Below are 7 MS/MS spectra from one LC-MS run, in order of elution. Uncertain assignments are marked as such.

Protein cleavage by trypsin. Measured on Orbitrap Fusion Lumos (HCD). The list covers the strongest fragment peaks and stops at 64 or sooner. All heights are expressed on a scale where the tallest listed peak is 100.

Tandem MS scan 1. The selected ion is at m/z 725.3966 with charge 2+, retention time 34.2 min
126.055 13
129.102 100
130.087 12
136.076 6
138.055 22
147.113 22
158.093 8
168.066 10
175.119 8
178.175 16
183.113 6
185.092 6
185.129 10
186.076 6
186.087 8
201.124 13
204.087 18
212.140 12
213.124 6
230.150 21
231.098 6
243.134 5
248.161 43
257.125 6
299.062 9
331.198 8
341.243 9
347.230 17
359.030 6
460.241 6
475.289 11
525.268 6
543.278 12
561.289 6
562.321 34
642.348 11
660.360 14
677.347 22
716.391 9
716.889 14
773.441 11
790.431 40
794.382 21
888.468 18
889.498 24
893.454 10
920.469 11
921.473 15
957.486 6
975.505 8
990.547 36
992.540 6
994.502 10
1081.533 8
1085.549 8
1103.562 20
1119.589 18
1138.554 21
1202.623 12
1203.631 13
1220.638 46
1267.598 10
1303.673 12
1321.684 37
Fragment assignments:
147.113,y1
248.161,y2
347.230,y3
475.289,y4
562.321,y5
677.347,y6
790.431,y7
889.498,y8
990.547,y9
1119.589,y10
1220.638,y11
1321.684,y12
230.150,b2
331.198,b3
460.241,b4
561.289,b5
660.360,b6
773.441,b7
888.468,b8
975.505,b9
1103.562,b10
1202.623,b11
1303.673,b12
129.102,y1-H2O
130.087,y1-NH3
212.140,b2-H2O
213.124,b2-NH3
543.278,b5-H2O
642.348,b6-H2O
957.486,b9-H2O
1085.549,b10-H2O
716.391,precursor-H2O(2+)
183.113,internal-TV-H2O
201.124,internal-TV
231.098,internal-TE
716.889,precursor-H2O(2+) M+1
1203.631,b11 M+1
Likeliest peptide: KTTETVLDSQVTK
Certainty: high
Share of listed intensity explained: 72%; Bond coverage: 12 of 12; Neutral mass: 1448.779 Da

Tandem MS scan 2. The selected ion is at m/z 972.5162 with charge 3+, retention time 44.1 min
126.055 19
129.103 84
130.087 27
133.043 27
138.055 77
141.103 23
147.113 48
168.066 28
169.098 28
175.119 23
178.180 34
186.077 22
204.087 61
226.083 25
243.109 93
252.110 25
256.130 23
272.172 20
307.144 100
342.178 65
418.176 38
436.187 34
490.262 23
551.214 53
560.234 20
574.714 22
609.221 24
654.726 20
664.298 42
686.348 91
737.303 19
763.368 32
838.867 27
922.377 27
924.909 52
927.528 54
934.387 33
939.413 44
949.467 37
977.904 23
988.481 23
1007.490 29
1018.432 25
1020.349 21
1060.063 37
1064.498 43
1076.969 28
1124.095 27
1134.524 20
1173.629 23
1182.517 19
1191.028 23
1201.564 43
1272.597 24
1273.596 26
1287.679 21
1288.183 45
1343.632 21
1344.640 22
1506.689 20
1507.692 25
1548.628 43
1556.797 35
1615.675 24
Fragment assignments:
175.119,y1
272.172,y2
927.528,y8
1556.797,y15
1060.063,y20(2+)
1124.095,y22(2+)
1173.629,y23(2+)
1287.679,y25(2+)
243.109,b2
342.178,b3
226.083,b2-NH3
1288.183,y25(2+) M+1
Likeliest peptide: NQVVEVGAPVTHKGDESGLAPTTEVKPR
Certainty: fairly high
Share of listed intensity explained: 21%; Bond coverage: 9 of 27; Neutral mass: 2914.527 Da

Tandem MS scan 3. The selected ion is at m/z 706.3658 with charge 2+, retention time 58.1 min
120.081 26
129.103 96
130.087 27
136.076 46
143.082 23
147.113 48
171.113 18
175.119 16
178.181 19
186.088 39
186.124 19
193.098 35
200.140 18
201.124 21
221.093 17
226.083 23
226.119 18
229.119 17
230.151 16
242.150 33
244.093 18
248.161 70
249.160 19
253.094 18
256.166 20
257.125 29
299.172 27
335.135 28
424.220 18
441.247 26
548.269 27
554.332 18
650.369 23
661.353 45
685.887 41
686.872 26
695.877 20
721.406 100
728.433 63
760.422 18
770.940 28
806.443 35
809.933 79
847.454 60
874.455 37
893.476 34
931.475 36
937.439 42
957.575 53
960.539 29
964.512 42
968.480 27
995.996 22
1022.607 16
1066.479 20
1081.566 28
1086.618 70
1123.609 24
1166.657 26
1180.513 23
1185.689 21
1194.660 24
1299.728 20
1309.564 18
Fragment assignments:
147.113,y1
806.443,y7
893.476,y8
964.512,y9
221.093,b2
335.135,b3
129.103,y1-H2O
130.087,y1-NH3
193.098,a2
136.076,Imm-Y
Likeliest peptide: GYNLASPQYLASK
Certainty: fairly high
Share of listed intensity explained: 20%; Bond coverage: 6 of 12; Neutral mass: 1410.717 Da

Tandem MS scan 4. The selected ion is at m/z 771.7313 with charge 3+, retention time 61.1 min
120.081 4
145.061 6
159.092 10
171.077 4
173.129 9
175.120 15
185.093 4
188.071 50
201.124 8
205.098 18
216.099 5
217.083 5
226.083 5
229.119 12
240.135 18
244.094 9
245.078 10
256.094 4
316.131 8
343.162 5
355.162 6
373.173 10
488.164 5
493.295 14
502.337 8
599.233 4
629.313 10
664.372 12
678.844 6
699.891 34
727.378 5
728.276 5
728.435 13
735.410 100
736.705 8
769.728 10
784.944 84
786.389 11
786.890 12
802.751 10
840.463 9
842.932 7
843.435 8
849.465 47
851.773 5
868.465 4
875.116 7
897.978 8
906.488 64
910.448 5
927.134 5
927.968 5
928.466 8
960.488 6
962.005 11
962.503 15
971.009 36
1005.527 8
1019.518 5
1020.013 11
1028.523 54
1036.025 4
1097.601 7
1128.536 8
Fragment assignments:
175.120,y1
502.337,y4
728.435,y6
493.295,y8(2+)
664.372,y11(2+)
699.891,y12(2+)
735.410,y13(2+)
784.944,y14(2+)
849.465,y15(2+)
906.488,y16(2+)
971.009,y17(2+)
1028.523,y18(2+)
145.061,b2
373.173,b4
1019.518,b19(2+)
1097.601,y9-NH3
840.463,y15-H2O(2+)
897.978,y16-NH3(2+)
962.005,y17-H2O(2+)
962.503,y17-NH3(2+)
1020.013,y18-NH3(2+)
240.135,b3-H2O
355.162,b4-H2O
599.233,b6-NH3
728.276,b7-NH3
173.129,internal-SL-CO
201.124,internal-SL
216.099,internal-EN-CO
217.083,internal-DE-CO
226.083,internal-EN-H2O
229.119,internal-LD
244.094,internal-EN
245.078,internal-DE
343.162,internal-NEV
488.164,internal-DENE
Likeliest peptide: GSLDENEVAANVETRPELITR
Certainty: high
Share of listed intensity explained: 72%; Bond coverage: 14 of 20; Neutral mass: 2312.172 Da

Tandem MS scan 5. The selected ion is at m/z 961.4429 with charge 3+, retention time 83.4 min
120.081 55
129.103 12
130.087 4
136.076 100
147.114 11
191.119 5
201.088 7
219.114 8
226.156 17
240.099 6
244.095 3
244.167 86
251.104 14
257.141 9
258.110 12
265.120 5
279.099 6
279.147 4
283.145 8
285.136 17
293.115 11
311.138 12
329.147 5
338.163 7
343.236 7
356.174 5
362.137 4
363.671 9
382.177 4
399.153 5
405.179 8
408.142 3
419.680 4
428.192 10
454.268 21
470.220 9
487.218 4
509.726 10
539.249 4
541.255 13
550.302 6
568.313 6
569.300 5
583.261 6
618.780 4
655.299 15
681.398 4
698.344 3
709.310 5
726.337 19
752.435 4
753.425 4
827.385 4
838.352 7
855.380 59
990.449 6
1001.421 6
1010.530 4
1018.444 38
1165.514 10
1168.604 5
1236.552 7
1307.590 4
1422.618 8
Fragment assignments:
147.114,y1
244.167,y2
343.236,y3
569.300,y5
753.425,y7
1010.530,y9
285.136,b2
356.174,b3
470.220,b4
541.255,b5
655.299,b6
726.337,b7
363.671,b7(2+)
855.380,b8
428.192,b8(2+)
1018.444,b9
509.726,b9(2+)
1165.514,b10
583.261,b10(2+)
1236.552,b11
618.780,b11(2+)
1307.590,b12
1422.618,b13
1001.421,b18(2+)
129.103,y1-H2O
130.087,y1-NH3
226.156,y2-H2O
454.268,y4-H2O
338.163,b3-H2O
709.310,b7-NH3
838.352,b8-NH3
419.680,b8-NH3(2+)
257.141,a2
698.344,a7
827.385,a8
990.449,a9
191.119,internal-FA-CO
201.088,internal-AE
219.114,internal-FA
240.099,internal-EQ-H2O
251.104,internal-DY-CO
258.110,internal-EQ
265.120,internal-EY-CO
279.099,internal-DY
293.115,internal-EY
311.138,internal-AEQ-H2O
329.147,internal-AEQ
382.177,internal-YFA
405.179,internal-FAAD
408.142,internal-DYE
120.081,Imm-F
136.076,Imm-Y
Likeliest peptide: HFANANAEYFAADYESAEQALN[-17.0265]EVPK
Certainty: low
Next best: HFANANAEYFAADYESAEQ[-17.0265]ALNEVPK (very low)
Neutral mass: 2881.307 Da

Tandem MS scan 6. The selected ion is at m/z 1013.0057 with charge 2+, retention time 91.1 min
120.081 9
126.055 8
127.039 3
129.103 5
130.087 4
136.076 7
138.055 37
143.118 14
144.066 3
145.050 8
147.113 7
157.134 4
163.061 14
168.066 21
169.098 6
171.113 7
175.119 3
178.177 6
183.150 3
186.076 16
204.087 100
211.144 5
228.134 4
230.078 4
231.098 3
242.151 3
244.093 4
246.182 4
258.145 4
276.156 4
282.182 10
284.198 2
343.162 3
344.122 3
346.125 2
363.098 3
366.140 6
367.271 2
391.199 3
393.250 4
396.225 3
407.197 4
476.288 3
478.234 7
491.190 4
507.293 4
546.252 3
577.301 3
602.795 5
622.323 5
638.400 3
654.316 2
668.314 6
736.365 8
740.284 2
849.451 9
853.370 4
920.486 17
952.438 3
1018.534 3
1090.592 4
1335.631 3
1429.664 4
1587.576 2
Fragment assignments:
147.113,y1
276.156,y2
407.197,y3
478.234,y4
577.301,y5
1429.664,y13
211.144,b2
282.182,b3
602.795,b12(2+)
1335.631,b13
668.314,b13(2+)
129.103,y1-H2O
130.087,y1-NH3
258.145,y2-H2O
183.150,a2
Likeliest peptide: IPAINSPGHMDAMLVAMEK
Certainty: high
Share of listed intensity explained: 16%; Bond coverage: 10 of 18; Neutral mass: 2023.997 Da

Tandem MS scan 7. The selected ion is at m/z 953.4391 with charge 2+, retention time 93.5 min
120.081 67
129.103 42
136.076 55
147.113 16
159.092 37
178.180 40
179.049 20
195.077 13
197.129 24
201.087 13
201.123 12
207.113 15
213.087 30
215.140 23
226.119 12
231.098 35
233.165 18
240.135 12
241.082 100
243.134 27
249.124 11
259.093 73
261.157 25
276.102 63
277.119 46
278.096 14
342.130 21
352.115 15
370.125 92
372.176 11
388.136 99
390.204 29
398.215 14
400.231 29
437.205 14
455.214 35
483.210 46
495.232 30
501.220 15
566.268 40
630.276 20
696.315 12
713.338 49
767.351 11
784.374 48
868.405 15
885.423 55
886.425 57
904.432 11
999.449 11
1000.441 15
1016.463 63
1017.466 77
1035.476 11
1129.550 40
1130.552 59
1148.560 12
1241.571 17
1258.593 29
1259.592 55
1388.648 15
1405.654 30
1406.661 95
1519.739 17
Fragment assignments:
147.113,y1
261.157,y2
398.215,y3
495.232,y4
566.268,y5
713.338,y6
784.374,y7
885.423,y8
1016.463,y9
1129.550,y10
1258.593,y11
1405.654,y12
259.093,b2
388.136,b3
501.220,b4
129.103,y1-H2O
696.315,y6-NH3
767.351,y7-NH3
1241.571,y11-NH3
241.082,b2-H2O
370.125,b3-H2O
483.210,b4-H2O
630.276,b5-H2O
231.098,a2
215.140,internal-EI-CO
243.134,internal-EI
249.124,internal-FE-CO
277.119,internal-FE
372.176,internal-EEI
390.204,internal-EIF
120.081,Imm-F
886.425,y8 M+1
1017.466,y9 M+1
Likeliest peptide: EEEIFELMTAFAD[-18.0106]HNK
Certainty: fairly high
Share of listed intensity explained: 62%; Bond coverage: 14 of 15; Neutral mass: 1904.864 Da